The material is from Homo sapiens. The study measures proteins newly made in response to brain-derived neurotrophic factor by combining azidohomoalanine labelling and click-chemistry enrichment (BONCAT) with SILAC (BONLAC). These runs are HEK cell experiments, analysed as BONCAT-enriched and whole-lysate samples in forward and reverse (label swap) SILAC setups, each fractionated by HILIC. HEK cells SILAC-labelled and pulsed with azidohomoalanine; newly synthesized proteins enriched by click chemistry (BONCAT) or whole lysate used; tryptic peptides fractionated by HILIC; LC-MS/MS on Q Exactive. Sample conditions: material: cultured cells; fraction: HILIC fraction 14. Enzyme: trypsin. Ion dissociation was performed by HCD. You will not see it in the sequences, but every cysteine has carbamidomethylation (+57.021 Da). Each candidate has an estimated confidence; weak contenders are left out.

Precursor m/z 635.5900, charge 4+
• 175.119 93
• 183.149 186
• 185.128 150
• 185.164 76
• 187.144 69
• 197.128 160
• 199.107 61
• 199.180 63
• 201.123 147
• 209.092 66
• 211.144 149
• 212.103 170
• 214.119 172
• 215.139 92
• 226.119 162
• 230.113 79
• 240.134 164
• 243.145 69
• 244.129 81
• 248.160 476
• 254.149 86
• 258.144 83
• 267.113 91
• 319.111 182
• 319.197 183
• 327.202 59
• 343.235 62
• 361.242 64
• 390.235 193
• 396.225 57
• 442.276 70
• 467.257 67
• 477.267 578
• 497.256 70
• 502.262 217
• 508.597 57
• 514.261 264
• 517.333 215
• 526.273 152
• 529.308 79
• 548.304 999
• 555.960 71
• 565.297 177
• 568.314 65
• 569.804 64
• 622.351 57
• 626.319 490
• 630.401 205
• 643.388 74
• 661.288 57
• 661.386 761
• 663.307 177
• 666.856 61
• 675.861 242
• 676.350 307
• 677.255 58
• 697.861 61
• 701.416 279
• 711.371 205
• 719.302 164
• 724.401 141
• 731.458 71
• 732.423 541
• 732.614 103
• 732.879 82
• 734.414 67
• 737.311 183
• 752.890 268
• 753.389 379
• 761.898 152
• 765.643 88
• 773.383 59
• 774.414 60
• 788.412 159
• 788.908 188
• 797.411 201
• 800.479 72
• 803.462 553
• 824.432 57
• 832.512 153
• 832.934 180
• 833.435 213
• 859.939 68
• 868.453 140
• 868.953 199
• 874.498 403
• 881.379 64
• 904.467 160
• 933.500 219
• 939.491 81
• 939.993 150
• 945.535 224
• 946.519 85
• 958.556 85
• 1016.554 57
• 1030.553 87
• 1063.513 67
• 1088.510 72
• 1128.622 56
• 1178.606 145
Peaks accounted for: y2+ at 248.160 | y3+ at 319.197 | y4+ at 390.235 | y5+ at 477.267 | y6+ at 548.304 | y7+ at 661.386 | y8+ at 732.423 | y9+ at 803.462 | y10+ at 874.498 | y11+ at 945.535 | b11++ at 626.319 | b12++ at 675.861 | b13++ at 711.371 | b14++ at 761.898 | b15++ at 797.411 | b16++ at 832.934 | b17++ at 868.453 | b19++ at 939.491 | b8-H2O++ at 467.257 | b14-H2O++ at 752.890 | b14-NH3++ at 753.389 | b15-H2O++ at 788.412 | b15-NH3++ at 788.908 | b17-NH3++ at 859.939 | int(AL) at 185.128 | int(IS) at 201.123 | int(ASA-H2O) at 212.103 | int(NV) at 214.119 | int(ATA-H2O) at 226.119 | int(ASA) at 230.113 | int(ATA) at 244.129 | int(AAAL) at 327.202 | b16++ 13C at 833.435 | b17++ 13C at 868.953 | b19++ 13C at 939.993
Proposed sequence: KKVEHEISEGNVATAAAAALASAATK isolated at M+1 [90%]
Molecular formula: C108H184N32O38 | Monoisotopic mass: 2537.3449 Da | Matched intensity: 57% | Bond coverage: 14 of 25 | Protein's organism: Homo sapiens | Precursor neutral mass: 2538.331 Da (M+1 peak)